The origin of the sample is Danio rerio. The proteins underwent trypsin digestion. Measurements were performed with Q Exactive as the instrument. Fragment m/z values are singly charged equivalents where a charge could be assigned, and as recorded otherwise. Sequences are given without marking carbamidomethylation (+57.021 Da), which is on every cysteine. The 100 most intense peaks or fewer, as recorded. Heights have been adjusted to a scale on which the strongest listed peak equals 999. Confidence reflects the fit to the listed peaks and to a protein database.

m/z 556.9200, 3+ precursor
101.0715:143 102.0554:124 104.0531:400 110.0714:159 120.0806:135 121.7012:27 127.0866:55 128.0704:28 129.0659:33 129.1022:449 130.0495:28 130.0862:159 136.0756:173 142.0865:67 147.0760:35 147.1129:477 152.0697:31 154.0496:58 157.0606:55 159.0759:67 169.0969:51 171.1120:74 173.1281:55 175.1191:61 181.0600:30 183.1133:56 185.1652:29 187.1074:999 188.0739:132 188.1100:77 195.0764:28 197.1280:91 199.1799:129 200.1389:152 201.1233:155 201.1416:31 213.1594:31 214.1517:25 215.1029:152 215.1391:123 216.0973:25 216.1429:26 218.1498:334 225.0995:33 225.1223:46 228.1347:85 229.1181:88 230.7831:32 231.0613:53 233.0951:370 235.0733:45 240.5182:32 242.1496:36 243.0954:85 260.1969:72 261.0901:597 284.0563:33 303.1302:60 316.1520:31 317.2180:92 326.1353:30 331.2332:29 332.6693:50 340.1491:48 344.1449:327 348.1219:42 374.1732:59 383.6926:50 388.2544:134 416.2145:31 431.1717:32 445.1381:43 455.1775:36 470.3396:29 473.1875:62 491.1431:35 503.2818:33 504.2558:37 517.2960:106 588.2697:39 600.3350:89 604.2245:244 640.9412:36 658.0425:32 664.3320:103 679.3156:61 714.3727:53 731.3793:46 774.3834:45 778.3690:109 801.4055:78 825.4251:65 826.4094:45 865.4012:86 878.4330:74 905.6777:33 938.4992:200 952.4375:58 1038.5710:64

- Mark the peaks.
  261.0901: b2, 147.1129: y1, 129.1022: y1-H2O, 104.0531: imm. M, 233.0951: a2, 218.1498: y2, 344.1449: int(IDD), 604.2245: b5, 130.0862: y1-NH3, 201.1233: y2-NH3, 200.1389: y2-H2O, 388.2544: y4, 102.0554: imm. E, 778.3690: y7, 517.2960: y5, 664.3320: y6, 317.2180: y3, 600.3350: y6-CH4SO, 865.4012: y8, 801.4055: y8-CH4SO, 473.1875: int(EIDD), 374.1732: b3, 952.4375: y9, 714.3727: y7-CH4SO, 332.6693: y6++, 348.1219: int(M[Oxidation]EA), 242.1496: int(AVA), 201.1416: y2-H2O isotope, 316.1520: int(DLS)

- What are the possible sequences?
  {"MEIDDLSSNM[Oxidation]EAVAK": 0.99}

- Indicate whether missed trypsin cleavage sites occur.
  None.

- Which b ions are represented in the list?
  b2, b3 and b5.

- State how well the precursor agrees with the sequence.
  From the calculated m/z, 556.9200, an error of 0.0 ppm follows.